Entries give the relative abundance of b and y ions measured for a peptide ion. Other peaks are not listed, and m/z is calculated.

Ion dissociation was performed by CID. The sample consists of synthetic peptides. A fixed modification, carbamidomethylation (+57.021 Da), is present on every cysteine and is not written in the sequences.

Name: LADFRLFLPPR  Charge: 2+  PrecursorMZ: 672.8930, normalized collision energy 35
523.32:100 = y8 2+;
976.56:8 = b8;
369.22:6 = y3;
742.46:5 = y6;
580.83:3 = y9 2+;
629.38:3 = y5;
482.31:2 = y4;
603.32:2 = b5;
863.48:2 = b7

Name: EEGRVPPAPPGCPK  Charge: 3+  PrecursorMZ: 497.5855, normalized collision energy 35
328.17:100 = y6 2+;
655.32:34 = y6;
558.27:19 = y5;
836.43:12 = b8;
418.72:11 = b8 2+;
461.22:9 = y4;
467.24:7 = b9 2+;
616.83:4 = y12 2+;
681.35:3 = y13 2+;
823.41:3 = y8;
404.20:2 = y3;
412.21:2 = y8 2+;
472.22:2 = b4;
571.28:2 = b5;
726.36:2 = y7;
334.67:1 = b6 2+;
383.20:1 = b7 2+;
672.82:1 = b13 2+

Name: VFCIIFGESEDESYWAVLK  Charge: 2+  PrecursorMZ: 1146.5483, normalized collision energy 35
1513.65:100 = b13;
1512.69:53 = y13;
1326.62:52 = y11;
1659.75:43 = y14;
1110.55:35 = y9;
780.41:29 = b6;
966.48:29 = b8;
866.48:22 = y7;
633.34:20 = b5;
1455.66:20 = y12;
616.38:19 = y5;
1239.59:19 = y10;
995.52:18 = y8;
1023.48:16 = y17 2+;
837.43:15 = b7;
430.30:13 = y4;
779.45:12 = y6;
1053.51:12 = b9;
830.38:11 = y14 2+;
1097.01:11 = y18 2+;
520.26:10 = b4;
886.92:10 = y15 2+;
943.46:10 = y16 2+;
1426.62:10 = b12;
1772.84:10 = y15;
1297.58:9 = b11;
407.17:7 = b3;
1182.55:7 = b10;
728.34:6 = y12 2+;
1676.71:6 = b14;
359.27:5 = y3;
663.81:5 = y11 2+;
756.85:5 = y13 2+;
1933.83:5 = b16;
620.30:4 = y10 2+;
1862.79:4 = b15;
555.78:3 = y9 2+;
1885.92:2 = y16

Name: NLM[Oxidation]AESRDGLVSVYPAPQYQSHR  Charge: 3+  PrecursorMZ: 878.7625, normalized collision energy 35
1083.53:100 = y9;
623.80:33 = y10 2+;
542.27:31 = y9 2+;
915.44:25 = y7;
851.44:21 = y15 2+;
1246.60:19 = y10;
458.23:18 = y7 2+;
860.42:15 = b16 2+;
645.31:14 = b12 2+;
776.38:14 = b14 2+;
1388.68:12 = b13;
552.26:10 = b10 2+;
986.48:10 = y8;
1202.58:10 = b11;
1551.75:10 = b14;
601.80:8 = b11 2+;
1103.52:8 = b10;
1204.08:8 = y21 2+;
690.33:7 = y5;
694.85:7 = b13 2+;
716.85:6 = y12 2+;
818.39:6 = y6;
822.93:6 = y14 2+;
766.39:5 = y13 2+;
575.25:4 = b5;
824.90:4 = b15 2+;
1030.52:4 = y18 2+;
1130.56:4 = y20 2+;
527.27:3 = y4;
662.28:3 = b6;
673.34:3 = y11 2+;
933.41:3 = b8;
1230.58:3 = b22 2+;
1289.62:3 = b12;
1432.70:3 = y12;
493.74:2 = y8 2+;
990.43:2 = b9;
1162.05:2 = b21 2+;
1345.66:2 = y11;
1719.84:2 = b16;
399.21:1 = y3;
495.72:1 = b9 2+;
1095.04:1 = y19 2+

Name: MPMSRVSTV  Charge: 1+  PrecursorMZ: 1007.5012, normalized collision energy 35
890.42:100 = b8;
603.27:44 = b5;
561.34:14 = y5;
648.37:14 = y6;
779.41:13 = y7;
702.34:10 = b6;
789.37:9 = b7;
360.14:6 = b3;
876.46:5 = y8;
447.17:4 = b4;
405.23:1 = y4

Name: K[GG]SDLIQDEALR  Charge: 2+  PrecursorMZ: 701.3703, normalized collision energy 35
731.37:100 = y6;
844.45:80 = y7;
1072.56:59 = y9;
671.37:57 = b5;
603.31:44 = y5;
488.28:37 = y4;
957.54:35 = y8;
558.29:28 = b4;
1159.60:17 = y10;
914.46:16 = b7;
359.24:15 = y3;
799.43:15 = b6;
445.20:12 = b3;
330.18:11 = b2;
1227.62:11 = b10;
1043.50:9 = b8;
1114.54:7 = b9;
288.20:6 = y2;
614.31:3 = b10 2+;
522.25:2 = b8 2+;
557.77:2 = b9 2+;
580.30:2 = y10 2+;
536.79:1 = y9 2+

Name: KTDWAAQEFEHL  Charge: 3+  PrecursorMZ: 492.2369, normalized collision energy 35
401.20:100 = b7 2+;
674.31:100 = y5;
465.72:87 = b8 2+;
673.33:73 = b6;
602.29:61 = b5;
545.27:57 = y4;
337.17:47 = b6 2+;
802.37:32 = y6;
437.21:27 = y7 2+;
603.77:26 = b10 2+;
672.30:22 = b11 2+;
398.20:18 = y3;
472.73:13 = y8 2+;
539.25:12 = b9 2+;
801.39:12 = b7;
531.26:11 = b4;
301.65:10 = b5 2+;
269.16:7 = y2;
273.14:7 = y4 2+;
345.18:7 = b3;
930.43:4 = b8;
873.41:3 = y7;
230.15:2 = b2;
565.77:2 = y9 2+;
623.28:2 = y10 2+;
199.61:1 = y3 2+

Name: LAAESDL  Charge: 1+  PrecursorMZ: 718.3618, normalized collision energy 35
587.27:100 = b6;
534.24:42 = y5;
385.21:40 = b4;
472.24:22 = b5;
463.20:12 = y4;
334.16:8 = y3;
256.17:6 = b3;
605.28:6 = y6;
247.13:2 = y2

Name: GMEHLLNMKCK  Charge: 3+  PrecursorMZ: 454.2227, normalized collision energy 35
586.80:100 = y9 2+;
522.28:40 = y8 2+;
435.24:35 = y3;
397.21:15 = y6 2+;
566.28:15 = y4;
189.07:10 = b2;
284.63:10 = b5 2+;
680.32:10 = y5;
681.34:10 = b6;
307.14:5 = y2;
341.17:5 = b6 2+;
568.25:5 = b5;
793.41:5 = y6

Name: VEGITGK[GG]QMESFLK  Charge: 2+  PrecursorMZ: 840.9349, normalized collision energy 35
726.88:100 = y12 2+;
1282.65:80 = y10;
1181.60:61 = y9;
641.83:38 = y10 2+;
882.44:33 = y7;
754.38:30 = y6;
494.30:29 = y4;
799.43:25 = b7;
623.34:18 = y5;
767.88:15 = b13 2+;
791.40:14 = y13 2+;
1124.58:14 = y8;
1187.57:14 = b10;
698.37:13 = y11 2+;
286.14:12 = b3;
1534.76:10 = b13;
1058.53:9 = b9;
399.22:8 = b4;
1452.75:8 = y12;
407.27:7 = y3;
500.27:7 = b5;
927.49:7 = b8;
1421.67:7 = b12;
711.34:6 = b12 2+;
591.30:5 = y9 2+;
1274.60:5 = b11;
529.77:4 = b9 2+;
562.79:4 = y8 2+;
260.20:3 = y2;
557.29:3 = b6;
400.22:2 = b7 2+;
464.25:2 = b8 2+;
637.81:2 = b11 2+;
1395.73:2 = y11;
594.29:1 = b10 2+

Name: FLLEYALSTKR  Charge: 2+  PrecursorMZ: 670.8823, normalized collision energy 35
540.81:100 = y9 2+;
838.48:82 = y7;
967.52:52 = y8;
491.29:43 = y4;
1080.60:42 = y9;
604.38:40 = y5;
261.16:27 = b2;
597.35:18 = y10 2+;
675.41:14 = y6;
737.39:11 = b6;
374.24:10 = b3;
404.26:10 = y3;
503.29:10 = b4;
419.74:9 = y7 2+;
484.26:8 = y8 2+;
850.47:7 = b7;
303.21:3 = y2;
937.50:2 = b8

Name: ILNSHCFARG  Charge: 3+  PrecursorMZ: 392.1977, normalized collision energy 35
474.71:100 = y8 2+;
531.25:35 = y9 2+;
227.18:10 = b2;
374.17:7 = y6 2+;
417.69:5 = y7 2+;
610.28:2 = y5;
305.64:1 = y5 2+;
341.22:1 = b3